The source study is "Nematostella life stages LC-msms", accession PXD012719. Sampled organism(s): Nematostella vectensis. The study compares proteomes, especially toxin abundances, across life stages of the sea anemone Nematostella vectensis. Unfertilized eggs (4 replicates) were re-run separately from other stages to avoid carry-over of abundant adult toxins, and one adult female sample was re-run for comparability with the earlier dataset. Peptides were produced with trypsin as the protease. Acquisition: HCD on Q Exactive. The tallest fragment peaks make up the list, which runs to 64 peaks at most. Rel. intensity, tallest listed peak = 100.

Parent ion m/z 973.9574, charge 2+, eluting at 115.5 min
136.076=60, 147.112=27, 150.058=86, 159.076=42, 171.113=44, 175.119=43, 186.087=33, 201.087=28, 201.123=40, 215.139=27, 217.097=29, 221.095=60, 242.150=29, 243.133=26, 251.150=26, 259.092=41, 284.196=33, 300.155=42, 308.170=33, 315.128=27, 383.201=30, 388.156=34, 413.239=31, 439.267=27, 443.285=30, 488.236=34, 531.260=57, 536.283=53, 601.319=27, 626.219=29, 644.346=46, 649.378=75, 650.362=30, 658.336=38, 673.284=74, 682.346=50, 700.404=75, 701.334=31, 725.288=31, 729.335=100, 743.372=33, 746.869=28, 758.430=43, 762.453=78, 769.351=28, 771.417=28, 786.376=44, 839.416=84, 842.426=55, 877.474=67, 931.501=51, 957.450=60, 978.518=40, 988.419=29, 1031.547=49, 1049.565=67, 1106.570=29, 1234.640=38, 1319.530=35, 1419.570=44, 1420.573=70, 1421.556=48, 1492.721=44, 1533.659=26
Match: VAHLDILDTAGQEEFSAM
Probability correct: 0.99
Calculated mass: 1945.9091 Da
Precursor error: -4.6 ppm
Intensity explained: 31%
Cleavages seen: 14 of 17
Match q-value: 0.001
Protein: Small monomeric GTPase (NEMVEDRAFT_v1g187679, A7SAS1)
Protein positions: 58-75
Precursor neutral mass: 1945.900 Da
Identified fragments:
150.058,y_1
221.095,y_2
171.113,b_2
308.170,b_3
536.283,b_5
649.378,b_6
762.453,b_7
877.474,b_8
978.518,b_9
1049.565,b_10
1106.570,b_11
1234.640,b_12
682.346,b_13++
1492.721,b_14
746.869,b_14++
1031.547,b_10-H2O
315.128,int. GQE